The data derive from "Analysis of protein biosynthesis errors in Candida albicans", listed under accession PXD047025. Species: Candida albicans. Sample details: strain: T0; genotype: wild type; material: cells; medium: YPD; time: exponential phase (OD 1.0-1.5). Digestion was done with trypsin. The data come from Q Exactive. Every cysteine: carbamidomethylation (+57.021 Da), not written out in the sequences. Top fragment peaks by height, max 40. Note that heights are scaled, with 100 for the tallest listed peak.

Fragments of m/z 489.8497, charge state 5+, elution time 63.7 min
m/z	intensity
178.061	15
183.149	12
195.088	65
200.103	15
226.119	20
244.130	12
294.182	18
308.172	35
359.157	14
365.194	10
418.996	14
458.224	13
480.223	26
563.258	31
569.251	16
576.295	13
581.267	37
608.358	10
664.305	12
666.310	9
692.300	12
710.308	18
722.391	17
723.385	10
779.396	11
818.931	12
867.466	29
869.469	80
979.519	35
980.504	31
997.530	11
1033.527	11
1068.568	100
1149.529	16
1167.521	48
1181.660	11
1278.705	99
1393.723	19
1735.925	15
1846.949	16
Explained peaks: 195.088 = b2, 200.103 = int AQ, 244.130 = int DK, 294.182 = y2, 308.172 = b3, 359.157 = int DKD, 365.194 = b4, 458.224 = int VDKD, 480.223 = b5, 563.258 = b6-H2O, 576.295 = int FNKW, 581.267 = b6, 608.358 = y4, 692.300 = b7-H2O, 710.308 = b7, 722.391 = y5, 818.931 = y13 2+, 869.469 = y6, 980.504 = y7-NH3, 997.530 = y7, 1068.568 = y8, 1149.529 = b11-H2O, 1167.521 = b11, 1181.660 = y9, 1278.705 = y10, 1393.723 = y11, 1735.925 = y14, 1846.949 = y15-H2O
Likeliest peptide: GHLGDTEVDKDPLAQFNKWFK
Est. probability: 99%
Modified residues: none; Chemical formula: C112H165N29O33; Theoretical neutral mass: 2444.2125 Da; Precursor error: -0.1 ppm; Share of listed intensity explained: 81%; Cleavages seen: 16 of 20; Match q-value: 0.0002; Protein: pyridoxal 5'-phosphate synthase (PDX3, A0A1D8PSU2); Location: 59-79; Taxon: Candida albicans